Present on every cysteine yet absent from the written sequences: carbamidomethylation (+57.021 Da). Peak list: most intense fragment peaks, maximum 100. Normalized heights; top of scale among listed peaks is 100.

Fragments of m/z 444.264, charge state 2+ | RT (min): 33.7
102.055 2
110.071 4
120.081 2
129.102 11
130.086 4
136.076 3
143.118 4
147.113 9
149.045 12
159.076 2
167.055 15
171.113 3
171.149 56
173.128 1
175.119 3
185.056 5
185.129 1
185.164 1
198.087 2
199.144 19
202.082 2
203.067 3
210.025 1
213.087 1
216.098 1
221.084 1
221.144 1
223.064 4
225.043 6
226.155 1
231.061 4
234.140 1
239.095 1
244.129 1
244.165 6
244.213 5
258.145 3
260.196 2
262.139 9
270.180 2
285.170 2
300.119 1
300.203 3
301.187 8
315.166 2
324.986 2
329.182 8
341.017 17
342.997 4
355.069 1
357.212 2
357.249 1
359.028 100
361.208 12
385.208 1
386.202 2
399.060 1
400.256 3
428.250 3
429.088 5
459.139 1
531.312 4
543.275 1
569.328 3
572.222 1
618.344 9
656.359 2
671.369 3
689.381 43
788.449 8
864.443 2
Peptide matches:
#1 VVASGIVDK, 0.99
Mods: none
Bonds covered: 7 of 8
Precursor neutral mass: 886.513 Da
Residues the ladder does not order: G5-I6
Identified fragments:
- 129.102: y1-H2O
- 130.086: y1-NH3
- 147.113: y1
- 171.149: a2
- 198.087: int ASG-H2O
- 199.144: b2
- 216.098: int ASG
- 244.129: y2-H2O
- 258.145: int VAS
- 262.139: y2
- 270.180: b3
- 315.166: int VASG
- 329.182: int ASGI
- 357.212: b4
- 361.208: y3
- 385.208: int GIVD
- 531.312: y5
- 618.344: y6
- 671.369: y7-H2O
- 689.381: y7
- 788.449: y8

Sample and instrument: Species of origin: Entamoeba histolytica HM-1:IMSS. The peptides result from digestion with trypsin. Measurements were performed with Orbitrap Fusion Lumos as the instrument.